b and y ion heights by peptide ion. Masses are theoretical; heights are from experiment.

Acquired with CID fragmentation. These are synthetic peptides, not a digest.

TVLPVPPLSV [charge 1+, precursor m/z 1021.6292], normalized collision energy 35
  314.2074 = 1 "b3"
  318.2024 = 1 "y3"
  411.2602 = 3 "b4"
  415.2551 = 21 "y4"
  510.3286 = 11 "b5"
  512.3079 = 999 "y5"
  607.3813 = 9 "b6"
  611.3763 = 6 "y6"
  704.4341 = 10 "b7"
  708.4291 = 398 "y7"
  817.5182 = 88 "b8"
  821.5131 = 270 "y8"
  904.5502 = 170 "b9"
  920.5815 = 1 "y9"

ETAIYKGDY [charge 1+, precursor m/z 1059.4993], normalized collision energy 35
  302.1347 = 13 "b3"
  354.1296 = 3 "y3"
  415.2187 = 97 "b4"
  482.2245 = 546 "y4"
  578.2820 = 241 "b5"
  645.2878 = 851 "y5"
  706.3770 = 81 "b6"
  758.3719 = 189 "y6"
  763.3985 = 283 "b7"
  829.4091 = 153 "y7"
  878.4254 = 999 "b8"
  930.4567 = 149 "y8"

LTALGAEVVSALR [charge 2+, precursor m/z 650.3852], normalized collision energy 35
  175.1190 = 1 "y1"
  215.1390 = 24 "b2"
  286.1761 = 93 "b3"
  288.2030 = 73 "y2"
  359.2401 = 215 "y3"
  387.2294 = 2 "y7++"
  399.2602 = 134 "b4"
  422.7480 = 2 "y8++"
  446.2722 = 533 "y4"
  451.2587 = 3 "y9++"
  456.2816 = 57 "b5"
  507.8008 = 45 "y10++"
  527.3188 = 106 "b6"
  543.3193 = 137 "y11++"
  545.3406 = 389 "y5"
  593.8431 = 32 "y12++"
  644.4090 = 202 "y6"
  656.3614 = 31 "b7"
  755.4298 = 181 "b8"
  773.4516 = 378 "y7"
  844.4887 = 262 "y8"
  854.4982 = 231 "b9"
  901.5101 = 999 "y9"
  941.5302 = 114 "b10"
  1012.5673 = 46 "b11"
  1014.5942 = 170 "y10"
  1085.6313 = 147 "y11"
  1125.6514 = 67 "b12"
  1186.6790 = 7 "y12"

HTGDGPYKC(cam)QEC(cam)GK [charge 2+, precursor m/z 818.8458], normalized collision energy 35
  239.1139 = 46 "b2"
  364.1649 = 62 "y3"
  411.1623 = 489 "b4"
  493.2075 = 42 "y4"
  536.7311 = 13 "y8++"
  613.7682 = 185 "y10++"
  621.2661 = 7 "y5"
  671.2817 = 41 "y11++"
  728.2998 = 169 "b7"
  745.7930 = 87 "b13++"
  750.3163 = 271 "y13++"
  781.2968 = 267 "y6"
  856.3948 = 124 "b8"
  909.3917 = 202 "y7"
  1016.4254 = 26 "b9"
  1169.5078 = 55 "y9"
  1226.5293 = 999 "y10"
  1273.5266 = 118 "b11"
  1341.5562 = 52 "y11"
  1398.5776 = 339 "y12"
  1433.5573 = 11 "b12"
  1490.5787 = 13 "b13"

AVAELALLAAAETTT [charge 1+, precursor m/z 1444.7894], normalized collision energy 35
  484.2766 = 7 "b5"
  522.2406 = 3 "y5"
  555.3137 = 16 "b6"
  593.2777 = 7 "y6"
  664.3148 = 8 "y7"
  668.3978 = 59 "b7"
  777.3989 = 7 "y8"
  781.4818 = 139 "b8"
  852.5189 = 350 "b9"
  890.4829 = 5 "y9"
  923.5560 = 577 "b10"
  994.5931 = 693 "b11"
  1074.6041 = 8 "y11"
  1123.6357 = 999 "b12"
  1203.6467 = 3 "y12"
  1224.6835 = 847 "b13"
  1274.6838 = 4 "y13"
  1325.7311 = 638 "b14"
  1373.7522 = 4 "y14"

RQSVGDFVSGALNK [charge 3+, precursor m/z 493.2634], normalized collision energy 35
  143.0871 = 1 "b2++"
  147.1128 = 5 "y1"
  186.6031 = 1 "b3++"
  223.1421 = 1 "y4++"
  236.1373 = 2 "b4++"
  261.1557 = 37 "y2"
  264.6481 = 2 "b5++"
  285.1670 = 16 "b2"
  295.1689 = 119 "y6++"
  322.1616 = 13 "b6++"
  344.7030 = 82 "y7++"
  372.1990 = 16 "b3"
  374.2398 = 60 "y3"
  395.6957 = 235 "b7++"
  418.2372 = 45 "y8++"
  445.2299 = 975 "b8++"
  445.2769 = 975 "y4"
  471.2674 = 56 "b4"
  475.7507 = 25 "y9++"
  488.7460 = 1 "b9++"
  502.2984 = 307 "y5"
  504.2614 = 11 "y10++"
  517.2567 = 22 "b10++"
  528.2889 = 9 "b5"
  552.7753 = 88 "b11++"
  553.7957 = 23 "y11++"
  589.3304 = 999 "y6"
  597.3117 = 2 "y12++"
  609.3173 = 81 "b12++"
  643.3158 = 81 "b6"
  661.3409 = 5 "y13++"
  666.3387 = 77 "b13++"
  688.3988 = 113 "y7"
  790.3842 = 274 "b7"
  835.4672 = 6 "y8"
  889.4526 = 81 "b8"
  950.4942 = 1 "y9"
  976.4847 = 1 "b9"
  1007.5156 = 1 "y10"
  1104.5432 = 1 "b11"

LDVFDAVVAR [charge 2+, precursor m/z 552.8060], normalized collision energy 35
  175.1190 = 33 "y1"
  229.1183 = 183 "b2"
  246.1561 = 155 "y2"
  258.1686 = 7 "y5++"
  328.1867 = 243 "b3"
  345.2245 = 385 "y3"
  389.2163 = 3 "y7++"
  438.7505 = 253 "y8++"
  444.2929 = 263 "y4"
  475.2551 = 169 "b4"
  496.2640 = 35 "y9++"
  515.3300 = 252 "y5"
  590.2820 = 153 "b5"
  630.3569 = 579 "y6"
  661.3192 = 162 "b6"
  760.3876 = 264 "b7"
  777.4254 = 999 "y7"
  859.4560 = 173 "b8"
  876.4938 = 532 "y8"
  930.4931 = 65 "b9"
  991.5208 = 58 "y9"

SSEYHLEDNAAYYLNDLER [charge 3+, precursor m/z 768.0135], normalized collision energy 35
  302.6217 = 5 "b5++"
  304.1139 = 89 "b3"
  304.1616 = 89 "y2"
  359.1638 = 64 "b6++"
  380.2034 = 14 "y6++"
  417.2456 = 106 "y3"
  461.7351 = 136 "y7++"
  467.1772 = 4 "b4"
  481.1985 = 18 "b8++"
  532.2725 = 128 "y4"
  538.2200 = 37 "b9++"
  543.2667 = 217 "y8++"
  573.7385 = 178 "b10++"
  578.7853 = 102 "y9++"
  604.2361 = 28 "b5"
  609.2571 = 316 "b11++"
  614.3038 = 34 "y10++"
  646.3155 = 999 "y5"
  690.7888 = 763 "b12++"
  717.3203 = 27 "b6"
  728.8388 = 36 "y12++"
  759.3995 = 871 "y6"
  793.3601 = 21 "y13++"
  828.8625 = 269 "b14++"
  846.3629 = 57 "b7"
  849.9021 = 20 "y14++"
  885.8839 = 74 "b15++"
  918.4316 = 23 "y15++"
  922.4629 = 819 "y7"
  943.3974 = 104 "b16++"
  961.3898 = 49 "b8"
  999.9395 = 213 "b17++"
  999.9633 = 213 "y16++"
  1064.4607 = 204 "b18++"
  1064.4845 = 204 "y17++"
  1075.4327 = 25 "b9"
  1085.5262 = 502 "y8"
  1146.4698 = 96 "b10"
  1156.5634 = 197 "y9"
  1217.5070 = 293 "b11"
  1227.6005 = 29 "y10"
  1380.5702 = 152 "b12"
  1543.6335 = 10 "b13"
  1656.7177 = 3 "b14"

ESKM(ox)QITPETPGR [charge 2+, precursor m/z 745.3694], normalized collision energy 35
  232.1404 = 10 "y2"
  329.1932 = 222 "y3"
  345.1768 = 13 "b3"
  367.1811 = 4 "b6++"
  417.7049 = 5 "b7++"
  430.2408 = 177 "y4"
  466.2313 = 3 "b8++"
  492.2122 = 35 "b4"
  559.2834 = 57 "y5"
  573.2846 = 26 "y10++"
  581.2764 = 7 "b10++"
  620.2708 = 51 "b5"
  629.8029 = 34 "b11++"
  637.3321 = 218 "y11++"
  656.3362 = 999 "y6"
  658.3135 = 12 "b12++"
  680.8481 = 419 "y12++"
  733.3549 = 110 "b6"
  757.3839 = 539 "y7"
  834.4026 = 187 "b7"
  870.4680 = 148 "y8"
  931.4553 = 10 "b8"
  998.5266 = 209 "y9"
  1060.4979 = 90 "b9"
  1145.5619 = 163 "y10"
  1161.5457 = 81 "b10"
  1258.5984 = 5 "b11"

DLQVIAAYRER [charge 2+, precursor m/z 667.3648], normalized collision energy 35
  229.1183 = 27 "b2"
  304.1616 = 15 "y2"
  347.6852 = 2 "y5++"
  357.1768 = 90 "b3"
  383.2037 = 17 "y6++"
  439.7458 = 29 "y7++"
  456.2453 = 72 "b4"
  460.2627 = 10 "y3"
  489.2800 = 31 "y8++"
  553.3093 = 63 "y9++"
  569.3293 = 19 "b5"
  580.3090 = 2 "b10++"
  609.8513 = 999 "y10++"
  623.3260 = 29 "y4"
  640.3665 = 17 "b6"
  694.3631 = 37 "y5"
  711.4036 = 9 "b7"
  765.4002 = 76 "y6"
  874.4669 = 3 "b8"
  878.4843 = 60 "y7"
  977.5527 = 30 "y8"
  1030.5680 = 19 "b9"
  1105.6113 = 3 "y9"
  1159.6106 = 103 "b10"

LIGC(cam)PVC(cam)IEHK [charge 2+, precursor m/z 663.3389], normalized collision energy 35
  227.1754 = 91 "b2"
  284.1717 = 75 "y2"
  284.1969 = 75 "b3"
  393.2024 = 14 "y6++"
  413.2143 = 28 "y3"
  441.7287 = 154 "y7++"
  444.2275 = 177 "b4"
  521.7441 = 100 "y8++"
  526.2984 = 56 "y4"
  541.2803 = 24 "b5"
  550.2548 = 763 "y9++"
  590.2861 = 34 "b10++"
  606.7968 = 46 "y10++"
  640.3487 = 106 "b6"
  686.3290 = 103 "y5"
  785.3975 = 27 "y6"
  800.3793 = 37 "b7"
  882.4502 = 999 "y7"
  913.4634 = 25 "b8"
  1042.4808 = 105 "y8"
  1042.5060 = 105 "b9"
  1099.5023 = 413 "y9"
  1179.5649 = 65 "b10"

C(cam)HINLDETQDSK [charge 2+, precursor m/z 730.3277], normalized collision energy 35
  234.1448 = 135 "y2"
  298.0968 = 540 "b2"
  349.1718 = 83 "y3"
  354.1639 = 12 "y6++"
  377.1711 = 30 "b6++"
  411.1809 = 435 "b3"
  468.2195 = 11 "y8++"
  477.2303 = 51 "y4"
  492.2162 = 8 "b8++"
  525.2238 = 191 "b4"
  525.2409 = 191 "y9++"
  556.2455 = 28 "b9++"
  578.2780 = 215 "y5"
  613.7590 = 23 "b10++"
  638.3079 = 662 "b5"
  650.3124 = 172 "y11++"
  657.2750 = 66 "b11++"
  707.3206 = 398 "y6"
  753.3348 = 198 "b6"
  822.3476 = 493 "y7"
  882.3774 = 179 "b7"
  935.4316 = 321 "y8"
  983.4251 = 69 "b8"
  1049.4746 = 999 "y9"
  1111.4836 = 107 "b9"
  1162.5586 = 827 "y10"
  1226.5106 = 325 "b10"
  1313.5426 = 82 "b11"

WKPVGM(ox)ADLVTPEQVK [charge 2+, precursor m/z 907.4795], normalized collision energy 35
  315.1815 = 60 "b2"
  374.2398 = 23 "y3"
  412.2343 = 13 "b3"
  457.2713 = 39 "y8++"
  511.3027 = 20 "b4"
  550.3033 = 9 "y10++"
  557.2917 = 16 "b10++"
  600.3351 = 263 "y5"
  623.8210 = 52 "y11++"
  652.3317 = 66 "y12++"
  656.3419 = 32 "b12++"
  701.3828 = 294 "y6"
  715.3596 = 48 "b6"
  750.3923 = 999 "y14++"
  786.3967 = 43 "b7"
  800.4512 = 136 "y7"
  814.4398 = 260 "y15++"
  834.4267 = 100 "b15++"
  913.5353 = 70 "y8"
  1014.5077 = 33 "b9"
  1028.5623 = 99 "y9"
  1099.5994 = 111 "y10"
  1113.5762 = 179 "b10"
  1214.6238 = 103 "b11"
  1246.6348 = 17 "y11"
  1303.6562 = 90 "y12"
  1402.7246 = 20 "y13"
  1440.7191 = 13 "b13"
  1499.7775 = 410 "y14"
  1568.7777 = 26 "b14"
  1627.8723 = 7 "y15"
  1667.8462 = 7 "b15"